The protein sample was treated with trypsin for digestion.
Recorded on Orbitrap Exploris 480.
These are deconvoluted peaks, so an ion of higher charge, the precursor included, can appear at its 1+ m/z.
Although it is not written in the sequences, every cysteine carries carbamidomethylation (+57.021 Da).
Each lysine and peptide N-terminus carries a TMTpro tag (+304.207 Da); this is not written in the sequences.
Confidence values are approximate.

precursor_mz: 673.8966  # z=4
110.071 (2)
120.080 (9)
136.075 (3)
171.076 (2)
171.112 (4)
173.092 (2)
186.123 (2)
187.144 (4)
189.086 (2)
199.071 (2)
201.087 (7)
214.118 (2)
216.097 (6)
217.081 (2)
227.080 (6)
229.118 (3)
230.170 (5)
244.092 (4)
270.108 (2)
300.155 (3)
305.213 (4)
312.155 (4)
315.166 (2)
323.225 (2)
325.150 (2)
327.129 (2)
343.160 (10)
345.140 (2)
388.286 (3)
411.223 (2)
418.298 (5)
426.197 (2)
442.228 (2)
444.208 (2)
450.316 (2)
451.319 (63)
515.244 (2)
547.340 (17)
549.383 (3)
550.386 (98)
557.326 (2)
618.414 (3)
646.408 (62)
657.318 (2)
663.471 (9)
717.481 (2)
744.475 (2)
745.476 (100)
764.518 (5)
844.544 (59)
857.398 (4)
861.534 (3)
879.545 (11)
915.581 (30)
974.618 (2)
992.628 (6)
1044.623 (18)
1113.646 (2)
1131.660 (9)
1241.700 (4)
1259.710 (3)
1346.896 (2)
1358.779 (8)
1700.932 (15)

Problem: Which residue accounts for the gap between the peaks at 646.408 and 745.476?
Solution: The difference is 99.068, which corresponds to valine (V), residue mass 99.068.

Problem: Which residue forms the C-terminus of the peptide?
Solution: Lysine (K)

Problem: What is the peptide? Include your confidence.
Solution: {"IEVVVAESQVENVIDTIVK": 0.99}

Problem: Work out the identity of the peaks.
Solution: y1 451.32; y2 550.39; y3 663.47; y4 764.52; y5 879.55; y6 992.63; b1 418.30; b2 547.34; b3 646.41; b4 745.48; b5 844.54; b6 915.58; b7 1044.62; b8 1131.66; b9 1259.71; b10 1358.78; b13 1700.93; y5-H2O 861.53; y6-H2O 974.62; b8-H2O 1113.65; b9-H2O 1241.70; a3 618.41; a4 717.48; internal-VA 171.11; internal-AE-CO 173.09; internal-NV-CO 186.12; internal-ES-CO 189.09; internal-ES-H2O 199.07; internal-AE 201.09; internal-NV 214.12; internal-SQ 216.10; internal-ES 217.08; internal-EV 229.12; internal-EN 244.09; internal-VAE 300.16; internal-SQV 315.17; internal-VEN-H2O 325.15; internal-ESQ-H2O 327.13; internal-VEN 343.16; internal-ESQ 345.14; internal-VENV 442.23; internal-ESQV 444.21; whole tag 305.21

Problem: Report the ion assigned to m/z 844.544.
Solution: m/z 844.544 corresponds to b5, i.e. the first 5 residues (IEVVV), charge 1+.

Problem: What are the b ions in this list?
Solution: b1, b2, b3, b4, b5, b6, b7, b8, b9, b10 and b13.